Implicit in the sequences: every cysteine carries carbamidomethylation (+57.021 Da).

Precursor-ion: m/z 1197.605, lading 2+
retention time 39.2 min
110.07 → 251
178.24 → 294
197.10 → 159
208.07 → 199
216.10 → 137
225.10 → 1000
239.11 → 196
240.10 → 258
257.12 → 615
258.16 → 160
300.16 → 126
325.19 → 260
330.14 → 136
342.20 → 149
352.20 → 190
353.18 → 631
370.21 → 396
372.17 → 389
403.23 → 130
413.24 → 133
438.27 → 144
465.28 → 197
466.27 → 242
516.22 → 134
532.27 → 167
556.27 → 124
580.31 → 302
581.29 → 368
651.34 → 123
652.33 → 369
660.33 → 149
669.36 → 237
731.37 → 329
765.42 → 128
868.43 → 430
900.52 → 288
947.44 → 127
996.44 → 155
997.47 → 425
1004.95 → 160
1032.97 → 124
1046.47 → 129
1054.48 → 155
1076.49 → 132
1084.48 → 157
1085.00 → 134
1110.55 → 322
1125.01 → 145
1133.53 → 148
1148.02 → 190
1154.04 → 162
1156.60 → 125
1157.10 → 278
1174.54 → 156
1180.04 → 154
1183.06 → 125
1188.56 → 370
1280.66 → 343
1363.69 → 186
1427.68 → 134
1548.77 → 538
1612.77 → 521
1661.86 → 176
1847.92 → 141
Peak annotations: 110.07 is H immonium, 239.11 is b2-H2O, 240.10 is b2-NH3, 257.12 is b2, 300.16 is int(IDA), 342.20 is int(IID), 352.20 is b3-H2O, 353.18 is b3-NH3, 370.21 is b3, 403.23 is y4, 413.24 is int(IIDA), 465.28 is b4-H2O, 466.27 is b4-NH3, 532.27 is y5, 580.31 is b5-H2O, 581.29 is b5-NH3, 651.34 is b6-H2O, 652.33 is b6-NH3, 660.33 is y6, 669.36 is b6, 731.37 is y7, 765.42 is b7-NH3, 868.43 is y8, 997.47 is y9, 1110.55 is y10, 1280.66 is y12, 1363.69 is y13-CH4SO, 1427.68 is y13, 1548.77 is y15-CH4SO, 1612.77 is y15, 1661.86 is y16-CH4SO, 1847.92 is y18-CH4SO
Likeliest peptide: QQIIDAIGQM(ox)GIIEHAQENAAK
Match confidence: confident
Molecular formula: C101H168N30O35S
Monoisotopic mass: 2393.2009 Da
Matched intensity: 58%
Measured neutral mass: 2393.195 Da

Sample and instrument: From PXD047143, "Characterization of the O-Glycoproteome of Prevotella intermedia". The biological material was derived from Prevotella intermedia ATCC 25611 = DSM 20706. Enzyme used for proteolysis: trypsin. Measurements were performed with Orbitrap Fusion Lumos as the instrument.